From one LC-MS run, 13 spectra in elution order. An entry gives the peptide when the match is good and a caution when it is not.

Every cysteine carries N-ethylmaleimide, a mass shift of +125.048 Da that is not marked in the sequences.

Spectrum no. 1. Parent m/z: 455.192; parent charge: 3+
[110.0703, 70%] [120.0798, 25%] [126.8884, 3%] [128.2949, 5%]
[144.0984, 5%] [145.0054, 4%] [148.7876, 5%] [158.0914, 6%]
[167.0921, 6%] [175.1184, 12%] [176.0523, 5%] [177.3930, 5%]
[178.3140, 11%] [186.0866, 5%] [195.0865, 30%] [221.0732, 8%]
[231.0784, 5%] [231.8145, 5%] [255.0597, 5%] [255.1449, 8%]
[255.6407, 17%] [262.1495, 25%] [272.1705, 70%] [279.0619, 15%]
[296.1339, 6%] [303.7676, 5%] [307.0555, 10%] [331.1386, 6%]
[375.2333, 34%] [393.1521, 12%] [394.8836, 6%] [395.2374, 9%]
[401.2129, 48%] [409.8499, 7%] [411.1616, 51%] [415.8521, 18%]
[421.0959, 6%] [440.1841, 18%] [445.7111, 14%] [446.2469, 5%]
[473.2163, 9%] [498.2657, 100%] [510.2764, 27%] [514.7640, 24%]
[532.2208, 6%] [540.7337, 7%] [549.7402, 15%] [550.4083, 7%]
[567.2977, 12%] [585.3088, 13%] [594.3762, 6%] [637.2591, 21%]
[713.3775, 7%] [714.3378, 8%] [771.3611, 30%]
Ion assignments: nothing assigned
Proposed peptide: no reliable match

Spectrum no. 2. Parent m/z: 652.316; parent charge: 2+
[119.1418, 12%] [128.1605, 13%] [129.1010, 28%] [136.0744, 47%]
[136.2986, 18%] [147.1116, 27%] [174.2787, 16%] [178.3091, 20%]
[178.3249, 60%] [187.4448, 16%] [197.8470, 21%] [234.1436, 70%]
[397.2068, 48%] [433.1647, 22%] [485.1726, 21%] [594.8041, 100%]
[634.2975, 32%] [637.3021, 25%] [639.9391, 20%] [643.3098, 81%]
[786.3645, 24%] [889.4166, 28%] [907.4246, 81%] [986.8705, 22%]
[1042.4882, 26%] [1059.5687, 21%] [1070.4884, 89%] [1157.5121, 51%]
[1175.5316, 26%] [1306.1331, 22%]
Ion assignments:
  594.8041 y10++
  1070.4884 b9
  643.3098 prec-H2O++
  907.4246 b8
  234.1436 y2
  1157.5121 b10
  397.2068 y3
  136.0744 imm. Y
  129.1010 y1-H2O
  889.4166 b8-H2O
  147.1116 y1
  1042.4882 a9
  786.3645 y7
Proposed peptide: DRFVNSSTYSK
Reliability: 85%
Could also be: other [15%]
Chemical formula: C56H86N16O20

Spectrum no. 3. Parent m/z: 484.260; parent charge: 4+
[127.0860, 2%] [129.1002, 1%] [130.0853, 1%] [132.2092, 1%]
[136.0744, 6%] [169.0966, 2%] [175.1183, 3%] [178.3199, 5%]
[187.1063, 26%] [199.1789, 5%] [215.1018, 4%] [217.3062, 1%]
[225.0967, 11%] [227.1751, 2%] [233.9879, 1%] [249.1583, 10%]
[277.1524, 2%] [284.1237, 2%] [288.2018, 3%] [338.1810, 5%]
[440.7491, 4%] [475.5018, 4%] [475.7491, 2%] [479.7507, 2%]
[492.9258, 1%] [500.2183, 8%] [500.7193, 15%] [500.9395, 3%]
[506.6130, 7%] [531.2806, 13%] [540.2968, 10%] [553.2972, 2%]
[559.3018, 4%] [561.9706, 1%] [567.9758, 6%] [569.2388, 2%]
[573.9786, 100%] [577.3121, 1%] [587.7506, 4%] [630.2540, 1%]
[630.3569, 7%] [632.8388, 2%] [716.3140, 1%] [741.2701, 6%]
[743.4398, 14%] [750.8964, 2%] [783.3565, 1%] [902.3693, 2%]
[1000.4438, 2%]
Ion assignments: nothing assigned
Proposed peptide: no confident match

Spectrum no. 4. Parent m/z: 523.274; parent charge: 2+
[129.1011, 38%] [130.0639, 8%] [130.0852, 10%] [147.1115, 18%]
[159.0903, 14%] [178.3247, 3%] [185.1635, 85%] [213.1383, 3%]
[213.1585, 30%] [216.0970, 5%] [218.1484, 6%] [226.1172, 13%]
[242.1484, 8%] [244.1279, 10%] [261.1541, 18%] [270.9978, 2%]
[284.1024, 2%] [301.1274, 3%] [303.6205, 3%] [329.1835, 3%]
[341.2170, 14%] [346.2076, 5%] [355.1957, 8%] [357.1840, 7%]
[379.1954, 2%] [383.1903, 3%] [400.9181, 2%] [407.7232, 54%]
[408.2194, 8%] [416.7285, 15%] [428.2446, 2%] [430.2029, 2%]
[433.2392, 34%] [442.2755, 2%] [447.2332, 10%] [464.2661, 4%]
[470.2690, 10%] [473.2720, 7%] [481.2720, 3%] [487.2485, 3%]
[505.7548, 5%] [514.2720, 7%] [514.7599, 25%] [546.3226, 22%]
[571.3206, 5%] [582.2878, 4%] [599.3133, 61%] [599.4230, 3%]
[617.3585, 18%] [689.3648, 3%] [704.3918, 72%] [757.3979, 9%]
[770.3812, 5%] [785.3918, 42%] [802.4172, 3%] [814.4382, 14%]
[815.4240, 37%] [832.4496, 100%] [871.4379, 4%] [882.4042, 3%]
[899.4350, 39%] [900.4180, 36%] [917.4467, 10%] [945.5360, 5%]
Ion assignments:
  599.3133 b5
  785.3918 b6
  899.4350 b7
  129.1011 y1-H2O
  514.7599 prec-NH3++
  147.1115 y1
  261.1541 y2
  159.0903 imm. W
  447.2332 y3
  470.2690 b4
  130.0852 y1-NH3
  244.1279 y2-NH3
  757.3979 a6
  357.1840 b3
  514.2720 prec-H2O++
  571.3206 a5
  871.4379 y7-H2O
  582.2878 b5-NH3
  882.4042 b7-NH3
  689.3648 y5
  442.2755 a4
  430.2029 y3-NH3
Proposed peptide: RAEIEWNK
Reliability: 80%
Could also be: other [20%]
Looks chimeric with: VIQSAISQAK, charge 2, m/z 522.81; its peaks: b2 213.1585, y2 218.1484, b3 341.2170, y3 346.2076, y4 433.2392, y5 546.3226, y6 617.3585, y7 704.3918, y8 832.4496, y9 945.5360

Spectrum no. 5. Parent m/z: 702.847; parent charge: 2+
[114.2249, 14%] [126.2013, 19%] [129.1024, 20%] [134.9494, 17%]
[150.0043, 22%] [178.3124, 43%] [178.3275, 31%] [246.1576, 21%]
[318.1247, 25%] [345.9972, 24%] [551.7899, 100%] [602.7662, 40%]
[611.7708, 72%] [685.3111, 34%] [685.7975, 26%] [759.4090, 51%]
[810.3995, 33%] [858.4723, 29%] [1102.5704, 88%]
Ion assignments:
  551.7899 y10++
  1102.5704 y10
  759.4090 y7
  858.4723 y8
  246.1576 y2
Proposed peptide: SSQPM(ox)VGITQNAR
Reliability: 90%
Chemical formula: C56H97N19O21S

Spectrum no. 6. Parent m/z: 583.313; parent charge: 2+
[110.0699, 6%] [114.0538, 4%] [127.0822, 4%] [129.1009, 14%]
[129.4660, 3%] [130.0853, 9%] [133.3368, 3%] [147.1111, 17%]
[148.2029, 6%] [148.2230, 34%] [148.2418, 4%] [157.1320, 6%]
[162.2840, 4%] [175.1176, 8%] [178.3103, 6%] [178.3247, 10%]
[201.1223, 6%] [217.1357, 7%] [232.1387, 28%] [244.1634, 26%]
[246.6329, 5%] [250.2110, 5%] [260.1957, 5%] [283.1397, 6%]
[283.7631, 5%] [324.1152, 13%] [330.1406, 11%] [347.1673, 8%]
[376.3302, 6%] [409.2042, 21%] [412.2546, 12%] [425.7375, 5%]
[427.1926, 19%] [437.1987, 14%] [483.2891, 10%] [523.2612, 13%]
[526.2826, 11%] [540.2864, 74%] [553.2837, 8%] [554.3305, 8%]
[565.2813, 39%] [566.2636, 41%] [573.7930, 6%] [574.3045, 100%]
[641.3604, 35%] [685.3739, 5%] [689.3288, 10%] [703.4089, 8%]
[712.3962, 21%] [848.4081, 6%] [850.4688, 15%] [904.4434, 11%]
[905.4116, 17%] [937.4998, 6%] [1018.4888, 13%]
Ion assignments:
  574.3045 prec-H2O++
  641.3604 y7
  244.1634 y2
  712.3962 y8
  147.1111 y1
  129.1009 y1-H2O
  437.1987 b4-NH3
  324.1152 b3-NH3
  412.2546 y4
  904.4434 b10-H2O
  483.2891 y5
  130.0853 y1-NH3
  554.3305 y6
Proposed peptide: QPDLASAAPAPK
Reliability: 98%
Chemical formula: C51H84N14O17; Species: Rhodotorula toruloides

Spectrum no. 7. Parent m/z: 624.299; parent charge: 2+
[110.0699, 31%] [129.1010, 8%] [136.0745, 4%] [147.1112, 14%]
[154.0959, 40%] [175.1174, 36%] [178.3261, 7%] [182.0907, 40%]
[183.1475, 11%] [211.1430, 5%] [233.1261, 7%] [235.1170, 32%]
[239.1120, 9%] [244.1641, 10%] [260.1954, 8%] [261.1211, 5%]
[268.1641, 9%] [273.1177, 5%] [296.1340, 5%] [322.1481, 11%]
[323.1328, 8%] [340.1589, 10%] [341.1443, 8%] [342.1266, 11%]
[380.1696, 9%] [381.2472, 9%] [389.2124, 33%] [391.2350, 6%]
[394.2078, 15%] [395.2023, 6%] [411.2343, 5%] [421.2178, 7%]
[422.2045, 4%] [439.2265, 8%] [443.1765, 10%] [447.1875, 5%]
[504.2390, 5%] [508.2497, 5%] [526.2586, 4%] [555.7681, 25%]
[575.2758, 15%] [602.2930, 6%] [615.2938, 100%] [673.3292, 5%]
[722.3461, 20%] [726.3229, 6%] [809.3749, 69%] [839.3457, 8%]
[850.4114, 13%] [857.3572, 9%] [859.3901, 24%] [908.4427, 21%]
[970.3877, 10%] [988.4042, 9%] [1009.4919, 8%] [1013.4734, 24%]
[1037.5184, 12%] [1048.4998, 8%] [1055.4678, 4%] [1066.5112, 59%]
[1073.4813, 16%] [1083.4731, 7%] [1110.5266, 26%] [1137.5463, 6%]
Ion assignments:
  615.2938 prec-H2O++
  235.1170 b2
  110.0699 imm. H
  1110.5266 y10
  555.7681 y10++
  1013.4734 y9
  147.1112 y1
  850.4114 y8
  970.3877 b9-H2O
  380.1696 b3-H2O
  988.4042 b9
  857.3572 b8
  260.1954 y2
  839.3457 b8-H2O
  129.1010 y1-H2O
  1083.4731 b10-H2O
  391.2350 y3
  726.3229 b7
  447.1875 int. PYAD
  136.0745 imm. Y
Proposed peptide: HPYADAAMMLK
Reliability: 95%
Chemical formula: C55H86N14O15S2

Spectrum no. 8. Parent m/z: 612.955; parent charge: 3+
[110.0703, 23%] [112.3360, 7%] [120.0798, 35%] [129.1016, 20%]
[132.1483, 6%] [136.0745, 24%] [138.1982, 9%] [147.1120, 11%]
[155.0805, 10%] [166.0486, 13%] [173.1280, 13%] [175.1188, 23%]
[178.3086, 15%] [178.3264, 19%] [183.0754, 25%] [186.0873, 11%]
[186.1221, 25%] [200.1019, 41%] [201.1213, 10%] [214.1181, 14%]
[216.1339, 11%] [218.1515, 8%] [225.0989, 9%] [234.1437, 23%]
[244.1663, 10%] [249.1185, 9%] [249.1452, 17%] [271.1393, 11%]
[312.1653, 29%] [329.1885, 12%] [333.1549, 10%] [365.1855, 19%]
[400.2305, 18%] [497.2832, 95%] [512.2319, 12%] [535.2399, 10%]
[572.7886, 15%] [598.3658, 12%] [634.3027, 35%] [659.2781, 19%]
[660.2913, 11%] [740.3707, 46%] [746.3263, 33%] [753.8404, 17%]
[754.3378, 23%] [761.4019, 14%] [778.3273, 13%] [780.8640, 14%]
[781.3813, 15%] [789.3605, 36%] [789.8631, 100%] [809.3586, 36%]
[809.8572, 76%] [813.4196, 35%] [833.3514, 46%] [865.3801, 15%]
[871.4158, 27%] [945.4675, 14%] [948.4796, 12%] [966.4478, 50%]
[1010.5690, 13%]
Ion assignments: nothing assigned
Proposed peptide: unidentified

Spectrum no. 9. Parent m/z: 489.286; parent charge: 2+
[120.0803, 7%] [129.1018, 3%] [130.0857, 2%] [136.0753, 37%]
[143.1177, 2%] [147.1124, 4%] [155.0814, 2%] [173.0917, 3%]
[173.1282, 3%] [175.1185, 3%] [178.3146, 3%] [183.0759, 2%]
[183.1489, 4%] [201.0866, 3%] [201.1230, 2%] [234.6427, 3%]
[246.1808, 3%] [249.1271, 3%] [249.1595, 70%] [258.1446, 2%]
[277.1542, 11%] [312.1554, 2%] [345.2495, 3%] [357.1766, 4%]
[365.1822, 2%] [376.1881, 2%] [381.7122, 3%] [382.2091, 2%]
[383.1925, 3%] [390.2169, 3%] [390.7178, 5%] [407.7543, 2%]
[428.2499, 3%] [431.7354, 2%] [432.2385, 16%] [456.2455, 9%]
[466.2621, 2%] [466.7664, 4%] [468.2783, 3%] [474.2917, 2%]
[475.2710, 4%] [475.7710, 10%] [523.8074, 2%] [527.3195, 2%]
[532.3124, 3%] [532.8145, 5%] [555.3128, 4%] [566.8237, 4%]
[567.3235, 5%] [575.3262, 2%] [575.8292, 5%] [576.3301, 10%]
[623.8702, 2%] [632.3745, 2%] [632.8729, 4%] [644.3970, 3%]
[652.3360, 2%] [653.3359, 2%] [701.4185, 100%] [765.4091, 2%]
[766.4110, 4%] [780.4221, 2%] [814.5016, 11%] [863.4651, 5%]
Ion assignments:
  701.4185 y7
  249.1595 a2
  136.0753 imm. Y
  814.5016 y8
  277.1542 b2
  357.1766 int. GGIE
  147.1124 y1
  644.3970 y6
  246.1808 y2
  129.1018 y1-H2O
  345.2495 y3
  130.0857 y1-NH3
  474.2917 y4
  407.7543 y8++
Proposed peptide: YIGGIEVVK
Reliability: 98%
Chemical formula: C46H76N10O13

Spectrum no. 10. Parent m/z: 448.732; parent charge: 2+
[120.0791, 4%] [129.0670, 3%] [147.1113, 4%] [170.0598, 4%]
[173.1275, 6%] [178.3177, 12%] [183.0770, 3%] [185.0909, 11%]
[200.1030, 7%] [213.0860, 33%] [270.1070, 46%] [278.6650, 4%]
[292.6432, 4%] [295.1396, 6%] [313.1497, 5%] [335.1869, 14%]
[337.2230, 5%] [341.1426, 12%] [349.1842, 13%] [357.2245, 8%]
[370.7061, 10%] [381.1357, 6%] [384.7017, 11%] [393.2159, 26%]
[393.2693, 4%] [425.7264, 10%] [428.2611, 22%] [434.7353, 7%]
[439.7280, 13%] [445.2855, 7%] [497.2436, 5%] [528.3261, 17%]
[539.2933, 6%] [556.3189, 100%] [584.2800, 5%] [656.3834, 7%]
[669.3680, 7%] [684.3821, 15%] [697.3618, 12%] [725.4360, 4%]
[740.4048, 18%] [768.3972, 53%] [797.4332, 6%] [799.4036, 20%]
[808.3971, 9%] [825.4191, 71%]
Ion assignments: nothing assigned
Proposed peptide: no confident match

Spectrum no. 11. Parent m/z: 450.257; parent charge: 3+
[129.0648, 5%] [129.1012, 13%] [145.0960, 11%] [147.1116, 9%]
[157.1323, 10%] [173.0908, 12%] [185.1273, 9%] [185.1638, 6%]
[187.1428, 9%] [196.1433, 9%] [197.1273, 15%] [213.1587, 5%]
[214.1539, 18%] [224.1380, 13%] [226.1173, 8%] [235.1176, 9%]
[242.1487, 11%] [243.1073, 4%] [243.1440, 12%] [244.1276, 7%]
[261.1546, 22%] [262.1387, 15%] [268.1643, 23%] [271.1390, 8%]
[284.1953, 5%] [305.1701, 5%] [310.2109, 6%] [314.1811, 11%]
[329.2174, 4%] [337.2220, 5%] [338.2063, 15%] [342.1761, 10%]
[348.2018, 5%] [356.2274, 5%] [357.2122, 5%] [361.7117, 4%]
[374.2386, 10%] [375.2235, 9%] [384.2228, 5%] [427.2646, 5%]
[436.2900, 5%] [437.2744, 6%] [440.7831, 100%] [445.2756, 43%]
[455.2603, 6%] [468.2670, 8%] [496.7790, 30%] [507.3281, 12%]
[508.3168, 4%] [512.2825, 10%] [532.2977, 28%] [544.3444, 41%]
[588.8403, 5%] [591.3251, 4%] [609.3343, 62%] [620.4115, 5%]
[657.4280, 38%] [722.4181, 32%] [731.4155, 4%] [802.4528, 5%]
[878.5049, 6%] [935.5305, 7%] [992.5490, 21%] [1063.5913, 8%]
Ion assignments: nothing assigned
Proposed peptide: no reliable match

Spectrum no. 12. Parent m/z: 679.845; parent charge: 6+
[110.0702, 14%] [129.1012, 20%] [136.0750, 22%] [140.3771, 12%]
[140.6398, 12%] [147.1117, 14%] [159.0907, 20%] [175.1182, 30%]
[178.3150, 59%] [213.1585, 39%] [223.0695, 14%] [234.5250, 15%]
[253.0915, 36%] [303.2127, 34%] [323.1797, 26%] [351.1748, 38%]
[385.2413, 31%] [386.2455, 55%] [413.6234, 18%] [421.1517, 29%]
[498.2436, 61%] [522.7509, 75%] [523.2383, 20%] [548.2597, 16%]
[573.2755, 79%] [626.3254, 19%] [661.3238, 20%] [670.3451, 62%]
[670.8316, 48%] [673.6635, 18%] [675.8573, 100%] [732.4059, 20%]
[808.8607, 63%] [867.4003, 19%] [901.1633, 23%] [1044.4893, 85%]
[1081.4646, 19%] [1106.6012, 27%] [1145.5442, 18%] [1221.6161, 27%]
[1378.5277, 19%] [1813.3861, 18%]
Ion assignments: nothing assigned
Proposed peptide: no reliable match

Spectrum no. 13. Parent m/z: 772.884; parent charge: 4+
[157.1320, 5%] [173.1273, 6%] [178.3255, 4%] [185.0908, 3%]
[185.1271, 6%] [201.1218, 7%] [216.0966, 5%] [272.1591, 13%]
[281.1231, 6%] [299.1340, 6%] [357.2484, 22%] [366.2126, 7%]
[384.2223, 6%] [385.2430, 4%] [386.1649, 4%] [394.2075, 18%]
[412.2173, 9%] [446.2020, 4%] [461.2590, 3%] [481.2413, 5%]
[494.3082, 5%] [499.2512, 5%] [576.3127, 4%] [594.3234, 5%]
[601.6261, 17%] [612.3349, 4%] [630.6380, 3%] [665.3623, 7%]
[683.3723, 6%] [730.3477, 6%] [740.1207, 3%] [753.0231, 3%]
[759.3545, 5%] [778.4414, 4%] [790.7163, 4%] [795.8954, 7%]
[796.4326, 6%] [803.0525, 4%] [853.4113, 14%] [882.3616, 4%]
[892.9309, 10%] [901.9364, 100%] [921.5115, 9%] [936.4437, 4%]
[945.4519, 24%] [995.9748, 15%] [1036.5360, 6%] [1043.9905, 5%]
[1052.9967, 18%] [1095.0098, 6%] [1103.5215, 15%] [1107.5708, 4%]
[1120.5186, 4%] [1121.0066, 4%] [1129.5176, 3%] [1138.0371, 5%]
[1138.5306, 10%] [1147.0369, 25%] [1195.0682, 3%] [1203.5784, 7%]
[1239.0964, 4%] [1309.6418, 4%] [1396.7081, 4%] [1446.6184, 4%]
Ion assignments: nothing assigned
Proposed peptide: no reliable match

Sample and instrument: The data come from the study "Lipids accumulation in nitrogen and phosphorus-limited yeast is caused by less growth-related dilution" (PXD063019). Organisms in this study: Yarrowia lipolytica and Rhodotorula toruloides. The sample: strain: IFO0880; material: cells; method: label-free data-dependent acquisition, Orbitrap Fusion Lumos. The enzyme used for digestion was trypsin. Spectra were acquired by HCD fragmentation.